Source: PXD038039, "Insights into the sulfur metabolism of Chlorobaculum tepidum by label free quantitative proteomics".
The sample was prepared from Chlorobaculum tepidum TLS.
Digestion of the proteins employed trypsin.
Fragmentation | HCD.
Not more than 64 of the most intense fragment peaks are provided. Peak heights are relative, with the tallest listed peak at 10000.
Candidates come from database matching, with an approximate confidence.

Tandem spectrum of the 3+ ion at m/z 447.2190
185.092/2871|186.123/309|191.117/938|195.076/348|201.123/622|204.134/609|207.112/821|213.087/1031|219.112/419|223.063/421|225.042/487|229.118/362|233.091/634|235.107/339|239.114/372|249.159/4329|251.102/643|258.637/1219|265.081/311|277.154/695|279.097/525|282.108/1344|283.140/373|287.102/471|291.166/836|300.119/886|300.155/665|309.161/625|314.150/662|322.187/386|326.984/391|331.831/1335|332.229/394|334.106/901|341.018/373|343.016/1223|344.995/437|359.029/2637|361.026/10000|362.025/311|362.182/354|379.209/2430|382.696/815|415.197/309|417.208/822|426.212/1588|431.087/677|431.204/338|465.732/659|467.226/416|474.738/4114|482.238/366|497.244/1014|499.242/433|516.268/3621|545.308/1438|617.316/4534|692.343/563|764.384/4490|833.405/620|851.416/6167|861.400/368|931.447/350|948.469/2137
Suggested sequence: LYDPSFTHGFR
Confidence: confident
Modified residues: none
Molecular formula: C63H86N16O17
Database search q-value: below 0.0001
Protein's organism: Chlorobaculum tepidum
Measured neutral mass: 1338.635 Da
Order not fixed by the main ion series: L1-Y2, F10-R11
Fragment ions: y7 (851.416), y5 (617.316), y6 (764.384), a2 (249.159), y8(2+) (474.738), y4 (516.268), int(PS) (185.092), y3 (379.209), y8 (948.469), y7(2+) (426.212), int(DPS-H2O) (282.108), y4(2+) (258.637), int(DP) (213.087), int(DPS) (300.119), y7-H2O(2+) (417.208), int(SF-CO) (207.112), y6(2+) (382.696), b2 (277.154), y5-H2O(2+) (300.155), y8-H2O(2+) (465.732), int(YD-CO) (251.102), y5(2+) (309.161), y7-H2O (833.405), int(YD) (279.097), y4-NH3 (499.242), y2 (322.187), int(TH) (239.114), y3-NH3 (362.182), y8-NH3 (931.447), int(SF) (235.107)